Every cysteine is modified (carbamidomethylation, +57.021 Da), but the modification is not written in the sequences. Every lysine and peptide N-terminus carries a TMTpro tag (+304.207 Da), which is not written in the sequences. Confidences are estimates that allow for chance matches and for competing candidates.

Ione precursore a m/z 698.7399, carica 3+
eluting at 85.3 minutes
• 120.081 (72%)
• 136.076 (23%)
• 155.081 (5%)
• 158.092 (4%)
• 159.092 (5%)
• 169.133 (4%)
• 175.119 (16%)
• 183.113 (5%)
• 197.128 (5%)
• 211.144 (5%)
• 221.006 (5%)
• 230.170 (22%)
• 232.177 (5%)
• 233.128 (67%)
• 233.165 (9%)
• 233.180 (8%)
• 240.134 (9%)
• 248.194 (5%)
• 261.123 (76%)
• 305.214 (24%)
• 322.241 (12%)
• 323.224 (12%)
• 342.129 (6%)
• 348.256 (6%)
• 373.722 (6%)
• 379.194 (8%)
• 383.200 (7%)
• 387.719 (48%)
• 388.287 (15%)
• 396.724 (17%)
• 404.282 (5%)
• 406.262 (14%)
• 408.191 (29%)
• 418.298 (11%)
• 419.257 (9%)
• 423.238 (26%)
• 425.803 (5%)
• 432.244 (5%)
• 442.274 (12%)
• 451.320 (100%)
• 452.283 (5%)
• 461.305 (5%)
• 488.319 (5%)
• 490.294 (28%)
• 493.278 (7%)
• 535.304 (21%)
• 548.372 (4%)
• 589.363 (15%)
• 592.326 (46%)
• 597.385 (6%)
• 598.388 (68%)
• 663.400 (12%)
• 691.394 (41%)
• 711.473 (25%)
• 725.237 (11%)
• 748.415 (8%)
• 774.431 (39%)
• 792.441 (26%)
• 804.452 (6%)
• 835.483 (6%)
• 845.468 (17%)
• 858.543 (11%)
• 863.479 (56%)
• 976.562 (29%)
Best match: TEGVTALPYFLFK
Estimated confidence: 0.99
Modifications: only the fixed ones | Mass error: -3.8 ppm | Backbone bonds with an ion: 11 of 12 | Taxon: Rattus norvegicus
Marked peaks: y1 (451.320) | y2 (598.388) | y3 (711.473) | y4 (858.543) | b1 (406.262) | b2 (535.304) | b3 (592.326) | b4 (691.394) | b5 (792.441) | b6 (863.479) | b7 (976.562) | b5-H2O (774.431) | b6-H2O (845.468) | a4 (663.400) | a6 (835.483) | int(LP) (211.144) | int(PY-CO) (233.128) | int(PY) (261.123) | int(PYF) (408.191) | Imm-F (120.081) | Imm-Y (136.076) | cleaved tag (305.214)

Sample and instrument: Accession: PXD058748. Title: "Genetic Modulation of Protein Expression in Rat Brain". Species: Rattus norvegicus. Conditions of this sample: material: whole brain. The digest was prepared with trypsin. How were the spectra acquired? On Orbitrap Fusion, using HCD.